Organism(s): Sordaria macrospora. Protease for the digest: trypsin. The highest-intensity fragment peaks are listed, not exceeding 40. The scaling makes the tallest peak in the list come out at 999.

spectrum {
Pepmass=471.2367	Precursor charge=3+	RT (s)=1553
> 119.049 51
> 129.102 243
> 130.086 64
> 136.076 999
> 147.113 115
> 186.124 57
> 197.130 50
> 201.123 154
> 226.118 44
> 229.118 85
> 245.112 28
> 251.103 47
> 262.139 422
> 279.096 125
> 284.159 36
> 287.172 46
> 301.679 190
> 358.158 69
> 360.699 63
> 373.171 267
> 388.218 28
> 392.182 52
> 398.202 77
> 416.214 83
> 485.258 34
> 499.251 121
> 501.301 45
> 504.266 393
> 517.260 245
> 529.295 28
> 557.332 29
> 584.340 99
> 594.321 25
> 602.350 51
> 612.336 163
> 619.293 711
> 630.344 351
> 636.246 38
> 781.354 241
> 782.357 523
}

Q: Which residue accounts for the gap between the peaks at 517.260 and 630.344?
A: The difference is 113.084, which corresponds to leucine or isoleucine (L/I), residue mass 113.084.

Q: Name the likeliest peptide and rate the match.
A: {"TGKETLYDLEDK": 0.99}

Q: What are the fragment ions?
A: 147.113 = y1; 262.139 = y2; 504.266 = y4; 619.293 = y5; 782.357 = y6; 287.172 = b3; 416.214 = b4; 517.260 = b5; 630.344 = b6; 129.102 = y1-18; 130.086 = y1-17; 245.112 = y2-17; 373.171 = y3-18; 398.202 = b4-18; 499.251 = b5-18; 612.336 = b6-18; 388.218 = a4; 602.350 = a6; 186.124 = int GK; 201.123 = int DL-28; 229.118 = int DL; 251.103 = int YD-28; 279.096 = int YD; 358.158 = int DLE; 392.182 = int LYD; 136.076 = immonium Y

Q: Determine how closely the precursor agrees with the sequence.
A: Calculated m/z 471.2366 implies an error of +0.3 ppm.

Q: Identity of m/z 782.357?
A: The ion at m/z 782.357 is y6, corresponding to the last 6 residues (YDLEDK), charge 1+.

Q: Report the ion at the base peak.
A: The signal at m/z 136.076 is annotated immonium Y: the immonium ion of tyrosine.

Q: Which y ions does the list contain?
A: y1, y2, y4, y5 and y6.